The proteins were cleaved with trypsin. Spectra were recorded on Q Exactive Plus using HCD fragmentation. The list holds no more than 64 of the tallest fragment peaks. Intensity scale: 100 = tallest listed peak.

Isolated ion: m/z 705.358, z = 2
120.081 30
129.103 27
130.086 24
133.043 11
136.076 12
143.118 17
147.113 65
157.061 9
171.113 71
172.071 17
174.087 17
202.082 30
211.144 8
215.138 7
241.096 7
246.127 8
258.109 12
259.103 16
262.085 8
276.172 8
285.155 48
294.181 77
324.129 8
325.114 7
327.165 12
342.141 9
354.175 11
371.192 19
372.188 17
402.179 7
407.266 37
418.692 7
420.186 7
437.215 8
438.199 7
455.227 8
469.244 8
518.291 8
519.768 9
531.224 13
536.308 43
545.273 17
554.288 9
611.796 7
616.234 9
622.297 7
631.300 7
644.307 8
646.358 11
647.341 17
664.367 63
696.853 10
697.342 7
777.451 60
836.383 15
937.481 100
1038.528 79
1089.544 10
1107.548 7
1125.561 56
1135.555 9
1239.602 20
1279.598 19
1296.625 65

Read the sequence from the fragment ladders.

Precursor record: m/z 705.358 | charge 2+ | neutral mass 1408.701 Da.

Beginning at water plus a proton (19.018), read the y ions from the C-terminus:
y1 147.113: +128.095 = K
y2 294.181: +147.068 = F
y3 407.266: +113.085 = L/I
y4 536.308: +129.042 = E
y5 664.367: +128.059 = Q
y6 777.451: +113.084 = L/I
y7 937.481: +160.030 = C(+57.02)
y8 1038.528: +101.047 = T
y9 1125.561: +87.033 = S
y10 1239.602: +114.041 = N
y11 1296.625: +57.023 = G
The gap from the last y ion to the whole peptide (MH+) is 113.08, which corresponds to L/I

b series, read from the N-terminus, beginning at a proton (1.007):
b2 171.113: +170.106 = maybe A + V, or G + L/I; order not shown
b3 285.155: +114.042 = N
b4 372.188: +87.033 = S

For the matched peptide, IGNSTC[Carbamidomethyl]IQELFK, the calculated mass is 1408.702 Da. These steps cannot tell L from I.

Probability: 0.99
Interpreted peaks:
ion	m/z
Imm-F	120.081
y1-H2O	129.103
y1-NH3	130.086
Imm-C(cam)	133.043
a2	143.118
y1	147.113
b2	171.113
int. GN	172.071
int. NS-CO	174.087
int. NS	202.082
int. QE	258.109
int. GNS	259.103
int. TC[Carbamidomethyl]	262.085
y2-H2O	276.172
b3	285.155
y2	294.181
b4-H2O	354.175
int. IQE	371.192
b4	372.188
int. C[Carbamidomethyl]IQ	402.179
y3	407.266
b5-H2O	455.227
y7^2+	469.244
y8^2+	519.768
int. C[Carbamidomethyl]IQE	531.224
y4	536.308
y10-NH3^2+	611.796
b6-NH3	616.234
y5-H2O	646.358
y5-NH3	647.341
y5	664.367
y6	777.451
y7	937.481
y8	1038.528
y9-H2O	1107.548
y9	1125.561
y10	1239.602
y11-NH3	1279.598
y11	1296.625